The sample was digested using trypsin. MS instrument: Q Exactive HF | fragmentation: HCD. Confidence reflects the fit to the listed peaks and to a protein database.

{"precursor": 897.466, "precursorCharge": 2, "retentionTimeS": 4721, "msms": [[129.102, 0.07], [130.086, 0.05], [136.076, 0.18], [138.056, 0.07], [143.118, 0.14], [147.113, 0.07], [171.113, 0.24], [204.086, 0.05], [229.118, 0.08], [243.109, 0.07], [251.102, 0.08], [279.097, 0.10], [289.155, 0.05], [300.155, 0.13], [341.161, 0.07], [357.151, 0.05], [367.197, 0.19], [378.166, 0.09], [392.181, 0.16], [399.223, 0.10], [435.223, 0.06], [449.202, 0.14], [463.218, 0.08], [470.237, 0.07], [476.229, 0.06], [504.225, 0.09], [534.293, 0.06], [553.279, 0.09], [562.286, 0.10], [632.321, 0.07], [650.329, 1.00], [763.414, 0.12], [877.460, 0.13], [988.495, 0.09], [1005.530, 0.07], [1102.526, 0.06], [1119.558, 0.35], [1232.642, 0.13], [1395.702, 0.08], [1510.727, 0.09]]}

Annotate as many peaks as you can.
147.113 y1, 367.197 y3, 553.279 y4, 650.329 y5, 763.414 y6, 877.460 y7, 1119.558 y9, 1232.642 y10, 1395.702 y11, 1510.727 y12, 171.113 b2, 399.223 b4, 562.286 b5, 129.102 y1-H2O, 130.086 y1-NH3, 988.495 y8-NH3, 1102.526 y9-NH3, 143.118 a2, 534.293 a5, 229.118 internal ID, 243.109 internal NQ, 251.102 internal DY-CO, 279.097 internal DY, 300.155 internal AID, 341.161 internal PWG, 357.151 internal NQN, 392.181 internal IDY, 463.218 internal AIDY, 470.237 internal INQN, 504.225 internal PWGY, 136.076 immonium Y

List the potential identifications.
VAIDYINQNLPWGYK
Confidence: 99%

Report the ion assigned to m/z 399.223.
The m/z 399.223 peak is b4, meaning the first 4 residues (VAID), charge 1+.

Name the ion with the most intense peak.
That peak, m/z 650.329, is y5: the last 5 residues (PWGYK), charge 1+.